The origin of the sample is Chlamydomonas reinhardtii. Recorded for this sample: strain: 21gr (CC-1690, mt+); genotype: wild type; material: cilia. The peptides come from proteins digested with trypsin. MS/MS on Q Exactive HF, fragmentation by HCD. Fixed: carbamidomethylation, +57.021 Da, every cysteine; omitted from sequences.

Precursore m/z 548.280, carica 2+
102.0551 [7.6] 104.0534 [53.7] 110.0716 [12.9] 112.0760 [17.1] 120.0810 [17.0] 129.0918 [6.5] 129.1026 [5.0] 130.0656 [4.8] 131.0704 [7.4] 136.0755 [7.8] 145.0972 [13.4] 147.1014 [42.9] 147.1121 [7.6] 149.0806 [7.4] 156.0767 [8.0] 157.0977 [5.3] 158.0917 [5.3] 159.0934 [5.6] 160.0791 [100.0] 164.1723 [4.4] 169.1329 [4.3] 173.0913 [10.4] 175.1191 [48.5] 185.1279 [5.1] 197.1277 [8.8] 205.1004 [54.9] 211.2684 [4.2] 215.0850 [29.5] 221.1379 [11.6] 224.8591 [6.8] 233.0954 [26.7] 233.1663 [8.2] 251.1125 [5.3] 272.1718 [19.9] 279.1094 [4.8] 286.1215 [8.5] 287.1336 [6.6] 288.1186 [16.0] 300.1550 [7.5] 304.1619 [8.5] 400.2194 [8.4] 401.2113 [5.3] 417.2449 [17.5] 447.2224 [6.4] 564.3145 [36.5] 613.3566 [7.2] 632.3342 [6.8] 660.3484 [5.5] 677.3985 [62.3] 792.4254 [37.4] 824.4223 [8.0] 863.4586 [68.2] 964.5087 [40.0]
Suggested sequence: MTADLFIER
ID confidence: very high, 99%
Chemical formula: C48H78N12O15S
Calculated mass: 1094.5430 Da
Source protein: Uncharacterized protein (CHLRE_12g495550v5, A8JDM3)
Protein positions: 40-48
Protein's organism: Chlamydomonas reinhardtii
Measured neutral mass: 1094.545 Da
Stretches of unproven order: none
Labelled peaks: 102.0551 is imm. E; 104.0534 is imm. M; 120.0810 is imm. F; 145.0972 is internal TA-CO; 158.0917 is y_1-NH3; 173.0913 is internal TA; 175.1191 is y_1; 205.1004 is a_2; 215.0850 is b_2-H2O; 233.0954 is b_2; 286.1215 is b_3-H2O; 287.1336 is y_2-NH3; 288.1186 is internal TAD; 300.1550 is internal ADL; 304.1619 is y_2; 400.2194 is y_3-NH3; 417.2449 is y_3; 447.2224 is internal ADLF; 564.3145 is y_4; 677.3985 is y_5; 792.4254 is y_6; 863.4586 is y_7; 964.5087 is y_8